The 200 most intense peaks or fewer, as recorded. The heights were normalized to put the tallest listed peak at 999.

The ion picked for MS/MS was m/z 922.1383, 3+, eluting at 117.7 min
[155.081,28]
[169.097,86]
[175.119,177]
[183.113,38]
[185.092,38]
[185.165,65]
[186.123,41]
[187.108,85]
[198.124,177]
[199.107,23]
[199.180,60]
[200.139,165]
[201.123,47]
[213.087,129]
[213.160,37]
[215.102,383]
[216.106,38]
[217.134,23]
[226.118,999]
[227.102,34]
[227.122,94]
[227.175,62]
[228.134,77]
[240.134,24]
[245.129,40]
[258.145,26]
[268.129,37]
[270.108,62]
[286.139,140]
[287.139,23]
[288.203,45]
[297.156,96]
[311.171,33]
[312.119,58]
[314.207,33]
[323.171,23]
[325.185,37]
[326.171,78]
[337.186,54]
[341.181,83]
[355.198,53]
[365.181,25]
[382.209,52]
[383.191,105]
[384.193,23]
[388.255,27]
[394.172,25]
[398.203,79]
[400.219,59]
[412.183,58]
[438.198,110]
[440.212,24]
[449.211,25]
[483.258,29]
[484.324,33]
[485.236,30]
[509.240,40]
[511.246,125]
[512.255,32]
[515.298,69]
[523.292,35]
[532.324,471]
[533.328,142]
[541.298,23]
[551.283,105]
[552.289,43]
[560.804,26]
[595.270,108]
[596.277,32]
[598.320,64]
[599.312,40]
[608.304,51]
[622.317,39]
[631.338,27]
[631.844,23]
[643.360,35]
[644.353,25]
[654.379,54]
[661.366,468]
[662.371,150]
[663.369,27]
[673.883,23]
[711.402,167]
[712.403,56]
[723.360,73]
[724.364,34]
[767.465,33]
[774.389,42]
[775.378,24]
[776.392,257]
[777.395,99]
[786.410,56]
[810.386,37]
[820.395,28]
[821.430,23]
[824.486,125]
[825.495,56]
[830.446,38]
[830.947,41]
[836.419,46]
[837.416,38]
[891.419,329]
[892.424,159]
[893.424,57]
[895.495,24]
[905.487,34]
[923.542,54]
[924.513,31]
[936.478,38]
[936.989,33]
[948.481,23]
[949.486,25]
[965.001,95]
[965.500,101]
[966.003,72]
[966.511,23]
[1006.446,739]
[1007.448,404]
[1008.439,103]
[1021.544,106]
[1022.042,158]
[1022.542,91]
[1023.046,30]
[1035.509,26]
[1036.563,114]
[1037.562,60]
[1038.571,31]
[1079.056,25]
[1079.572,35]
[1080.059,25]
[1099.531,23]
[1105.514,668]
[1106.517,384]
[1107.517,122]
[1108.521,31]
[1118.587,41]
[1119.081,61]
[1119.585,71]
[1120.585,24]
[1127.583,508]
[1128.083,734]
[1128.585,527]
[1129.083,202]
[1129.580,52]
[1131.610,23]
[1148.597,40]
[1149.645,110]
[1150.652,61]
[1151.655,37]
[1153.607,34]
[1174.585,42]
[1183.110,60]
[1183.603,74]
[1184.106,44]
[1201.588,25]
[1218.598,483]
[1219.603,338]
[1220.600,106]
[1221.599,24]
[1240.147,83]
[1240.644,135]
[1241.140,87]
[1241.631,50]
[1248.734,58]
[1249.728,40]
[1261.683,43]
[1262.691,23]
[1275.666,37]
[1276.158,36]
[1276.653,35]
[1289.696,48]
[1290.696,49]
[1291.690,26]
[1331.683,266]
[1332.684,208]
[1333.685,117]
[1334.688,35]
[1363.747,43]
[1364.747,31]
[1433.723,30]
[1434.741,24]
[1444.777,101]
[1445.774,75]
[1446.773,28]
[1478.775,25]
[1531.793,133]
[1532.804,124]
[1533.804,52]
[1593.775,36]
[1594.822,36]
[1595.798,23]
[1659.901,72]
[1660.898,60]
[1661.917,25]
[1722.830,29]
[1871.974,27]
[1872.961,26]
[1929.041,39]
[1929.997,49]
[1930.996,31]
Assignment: VDAPQPDIGPDKSLLLVDDDEPFLR (firm, 99%)
Chemical formula: C123H194N30O42
Precursor error: -1.3 ppm
Share of listed intensity explained: 79%
Cleavages seen: 21 of 24
From protein: Photosynthetic apparatus regulatory protein RegA (regA, A0A5C6)
Position in protein: 2-26
Residues the ladder does not order: V1-D2, P10-D11, P22-F23
Matched peaks:
155.081,internal GP
169.097,internal AP
175.119,y1
183.113,internal SL-H2O
185.092,internal PD-CO
185.165,internal LV-CO
187.108,a2
198.124,internal PQ-CO
199.107,internal EP-CO
199.180,internal LL-CO
201.123,internal SL
213.087,internal PD
213.160,internal LV
215.102,b2
216.106,b2 13C
217.134,internal PF-CO
226.118,internal PQ
227.102,internal EP
227.122,internal PQ 13C
227.175,internal LL
245.129,internal PF
258.145,a3
268.129,b3-H2O
270.108,internal GPD
286.139,b3
287.139,b3 13C
288.203,y2
297.156,internal APQ
314.207,internal SLL
323.171,internal PQP
326.171,internal PDI
341.181,internal PDK
355.198,a4
365.181,b4-H2O
383.191,b4
384.193,b4 13C
398.203,internal GPDK
412.183,internal DAPQ
438.198,internal PQPD
483.258,a5
511.246,b5
515.298,y4-NH3
532.324,y4
533.328,y4 13C
541.298,internal PDKSL
551.283,internal PQPDI
552.289,internal PQPDI 13C
595.270,internal PDIGPD
596.277,internal PDIGPD 13C
608.304,b6
643.360,y5-H2O
654.379,internal PDKSLL
661.366,y5
662.371,y5 13C
663.369,y5 13C2
776.392,y6
777.395,y6 13C
830.446,b16^2
830.947,b16^2 13C
836.419,b8
837.416,b8 13C
891.419,y7
892.424,y7 13C
893.424,y7 13C2
965.001,y17^2
965.500,y17^2 13C
966.003,y17^2 13C2
966.511,y17^2 13C3
1006.446,y8
1007.448,y8 13C
1021.544,y18^2
1022.042,y18^2 13C
1022.542,y18^2 13C2
1023.046,y18^2 13C3
1079.056,y19^2
1105.514,b11
1106.517,b11 13C
1107.517,b11 13C2
1108.521,b11 13C3
1118.587,y20-H2O^2
1119.081,y20-H2O^2 13C
1119.585,y20-H2O^2 13C2
1127.583,y20^2
1128.083,y20^2 13C
1128.585,y20^2 13C2
1129.083,y20^2 13C3
1218.598,y10
1219.603,y10 13C
1220.600,y10 13C2
1221.599,y10 13C3
1240.147,y22^2
1240.644,y22^2 13C
1241.140,y22^2 13C2
1241.631,y22^2 13C3
1275.666,y23^2
1276.158,y23^2 13C
1276.653,y23^2 13C2
1331.683,y11
1332.684,y11 13C
1333.685,y11 13C2
1334.688,y11 13C3
1433.723,b14
1444.777,y12
1445.774,y12 13C
1446.773,y12 13C2
1531.793,y13
1532.804,y13 13C
1533.804,y13 13C2
1659.901,b16
1660.898,b16 13C
1871.974,y16

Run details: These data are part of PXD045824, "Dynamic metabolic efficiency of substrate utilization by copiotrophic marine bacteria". Species in the dataset: Alteromonas macleodii and Ruegeria pomeroyi DSS-3. Recorded for this sample: strain: DSS-3; material: cells; medium: acetate. Protease used: trypsin. Acquired on Orbitrap Fusion.